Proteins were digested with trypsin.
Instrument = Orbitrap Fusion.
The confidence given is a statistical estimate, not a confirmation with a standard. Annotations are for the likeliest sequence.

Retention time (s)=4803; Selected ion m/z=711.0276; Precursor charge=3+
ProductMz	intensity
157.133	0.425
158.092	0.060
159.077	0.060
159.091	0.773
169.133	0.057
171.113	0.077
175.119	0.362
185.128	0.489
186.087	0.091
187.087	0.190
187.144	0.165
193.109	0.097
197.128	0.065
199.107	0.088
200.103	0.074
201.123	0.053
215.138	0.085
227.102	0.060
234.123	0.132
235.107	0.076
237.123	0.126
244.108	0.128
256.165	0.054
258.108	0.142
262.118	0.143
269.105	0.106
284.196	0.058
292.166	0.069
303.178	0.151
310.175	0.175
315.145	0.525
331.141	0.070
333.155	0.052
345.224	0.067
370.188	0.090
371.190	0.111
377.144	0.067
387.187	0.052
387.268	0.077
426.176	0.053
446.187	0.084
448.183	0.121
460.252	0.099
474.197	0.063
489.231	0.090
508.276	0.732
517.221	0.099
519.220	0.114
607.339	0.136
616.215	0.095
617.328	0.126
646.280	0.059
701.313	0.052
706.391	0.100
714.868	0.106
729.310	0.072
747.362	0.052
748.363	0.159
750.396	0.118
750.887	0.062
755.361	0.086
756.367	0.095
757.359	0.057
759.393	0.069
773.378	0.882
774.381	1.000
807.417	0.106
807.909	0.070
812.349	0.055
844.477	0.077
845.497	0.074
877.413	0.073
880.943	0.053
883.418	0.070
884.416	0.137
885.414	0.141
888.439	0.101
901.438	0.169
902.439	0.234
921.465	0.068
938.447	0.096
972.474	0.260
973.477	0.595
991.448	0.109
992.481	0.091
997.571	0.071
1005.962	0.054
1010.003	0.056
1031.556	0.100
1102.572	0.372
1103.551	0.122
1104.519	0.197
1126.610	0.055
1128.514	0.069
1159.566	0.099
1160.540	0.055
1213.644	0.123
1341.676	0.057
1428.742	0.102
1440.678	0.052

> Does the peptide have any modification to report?
No, there is none to report.

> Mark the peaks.
a2 (157.133); b2 (185.128); b3 (256.165); int AAD (258.108); y2-H2O (292.166); y2 (310.175); int FNA (333.155); b4 (371.190); int DFN (377.144); int ADFN (448.183); y4 (508.276); y5 (607.339); y12(2+) (714.868); y13(2+) (750.396); y14(2+) (807.417); y15(2+) (880.943); b17-H2O(2+) (902.439); y16(2+) (938.447); y8 (997.571); y9 (1126.610); y10 (1213.644); y12 (1428.742)

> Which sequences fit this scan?
IAADFNASQSEYKVVPTYK
Confidence: 0.99

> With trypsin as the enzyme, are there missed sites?
The sequence shows 1: after K13.

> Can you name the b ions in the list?
b2, b3 and b4.

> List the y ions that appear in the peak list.
y2, y4, y5, y8, y9, y10, y12, y13, y14, y15 and y16.

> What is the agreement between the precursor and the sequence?
The error is -1.1 ppm relative to the theoretical m/z of 711.0284.